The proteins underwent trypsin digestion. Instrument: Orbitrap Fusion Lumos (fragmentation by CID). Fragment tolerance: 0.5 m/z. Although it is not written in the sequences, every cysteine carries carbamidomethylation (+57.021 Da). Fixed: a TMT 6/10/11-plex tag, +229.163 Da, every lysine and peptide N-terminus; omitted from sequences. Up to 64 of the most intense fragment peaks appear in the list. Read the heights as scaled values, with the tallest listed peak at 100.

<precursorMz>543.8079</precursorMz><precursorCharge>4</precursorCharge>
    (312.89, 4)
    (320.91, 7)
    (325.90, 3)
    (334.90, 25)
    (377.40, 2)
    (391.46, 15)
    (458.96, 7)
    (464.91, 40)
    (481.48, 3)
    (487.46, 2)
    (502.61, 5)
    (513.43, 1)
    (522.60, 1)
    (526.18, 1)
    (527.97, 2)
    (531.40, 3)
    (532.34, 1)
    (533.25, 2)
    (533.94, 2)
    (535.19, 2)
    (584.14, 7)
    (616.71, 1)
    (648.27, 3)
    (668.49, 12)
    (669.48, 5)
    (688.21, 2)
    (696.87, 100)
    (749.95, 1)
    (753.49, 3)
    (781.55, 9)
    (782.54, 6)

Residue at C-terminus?
Arginine (R)

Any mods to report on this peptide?
The answer is no.

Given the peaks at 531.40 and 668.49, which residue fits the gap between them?
A difference of 137.09 is observed; it matches histidine (H), residue mass 137.06.

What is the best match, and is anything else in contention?
VTTHIPQTPVRPETPNR (very high)

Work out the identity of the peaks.
584.14: y10++, 696.87: y12++, 464.91: y12+++, 531.40: b3, 668.49: b4, 334.90: b4++, 781.55: b5, 391.46: b5++, 532.34: b3 M+1, 669.48: b4 M+1, 782.54: b5 M+1

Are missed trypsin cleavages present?
No, none.

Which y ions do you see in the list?
y10 and y12.

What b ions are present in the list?
b3, b4 and b5.